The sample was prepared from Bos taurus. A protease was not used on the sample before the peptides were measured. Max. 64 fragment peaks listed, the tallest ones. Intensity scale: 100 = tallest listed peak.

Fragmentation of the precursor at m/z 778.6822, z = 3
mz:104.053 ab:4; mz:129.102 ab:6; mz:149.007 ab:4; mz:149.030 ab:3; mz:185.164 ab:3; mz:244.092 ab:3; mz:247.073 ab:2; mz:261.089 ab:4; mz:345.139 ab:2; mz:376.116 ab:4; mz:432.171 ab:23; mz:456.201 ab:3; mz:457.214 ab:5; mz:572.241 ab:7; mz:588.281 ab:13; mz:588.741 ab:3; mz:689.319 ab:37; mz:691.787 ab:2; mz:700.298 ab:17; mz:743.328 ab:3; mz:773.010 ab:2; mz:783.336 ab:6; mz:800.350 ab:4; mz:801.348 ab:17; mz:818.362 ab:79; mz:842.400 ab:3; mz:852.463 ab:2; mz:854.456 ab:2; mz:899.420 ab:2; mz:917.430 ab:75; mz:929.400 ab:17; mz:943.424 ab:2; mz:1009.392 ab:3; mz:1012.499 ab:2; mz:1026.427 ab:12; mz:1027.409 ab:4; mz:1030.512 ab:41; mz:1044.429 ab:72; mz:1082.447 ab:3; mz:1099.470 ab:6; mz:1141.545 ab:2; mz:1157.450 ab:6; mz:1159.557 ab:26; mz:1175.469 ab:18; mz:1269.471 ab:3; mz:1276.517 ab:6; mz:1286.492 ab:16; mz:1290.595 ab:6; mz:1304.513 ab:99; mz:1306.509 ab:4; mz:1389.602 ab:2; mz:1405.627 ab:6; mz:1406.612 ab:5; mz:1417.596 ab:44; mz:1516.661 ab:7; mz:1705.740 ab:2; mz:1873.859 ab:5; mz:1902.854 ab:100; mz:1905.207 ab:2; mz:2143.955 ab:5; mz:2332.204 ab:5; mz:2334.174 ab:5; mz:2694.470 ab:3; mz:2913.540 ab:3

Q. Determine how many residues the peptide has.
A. It contains 21 residues.

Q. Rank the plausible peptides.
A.
#1 RNGEDQTQDMELVETRPSGDG | almost certain, 99%

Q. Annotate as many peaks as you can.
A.
432.171: y5+
689.319: y7+
818.362: y8+
917.430: y9+
1030.512: y10+
1159.557: y11+
1290.595: y12+
1405.627: y13+
457.214: b4+
572.241: b5+
700.298: b6+
801.348: b7+
929.400: b8+
1044.429: b9+
1175.469: b10+
1304.513: b11+
1417.596: b12+
1516.661: b13+
1902.854: b16+
2143.955: b19+
800.350: y8-H2O+
899.420: y9-H2O+
1012.499: y10-H2O+
1141.545: y11-H2O+
783.336: b7-H2O+
456.201: b8-H2O++
1026.427: b9-H2O+
1027.409: b9-NH3+
1157.450: b10-H2O+
1286.492: b11-H2O+
943.424: b16-NH3++
1276.517: a11+
1389.602: a12+
244.092: DQ internal
247.073: DM internal
261.089: ME internal
345.139: DQT internal
376.116: DME internal
104.053: imm(M)

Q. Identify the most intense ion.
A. The annotation at m/z 1902.854 is b16+, which stands for the first 16 residues (RNGEDQTQDMELVETR), charge 1+.

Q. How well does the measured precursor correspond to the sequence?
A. Theoretical m/z = 778.6803, thus error = +2.5 ppm.

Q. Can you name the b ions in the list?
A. b4, b5, b6, b7, b8, b9, b10, b11, b12, b13, b16 and b19.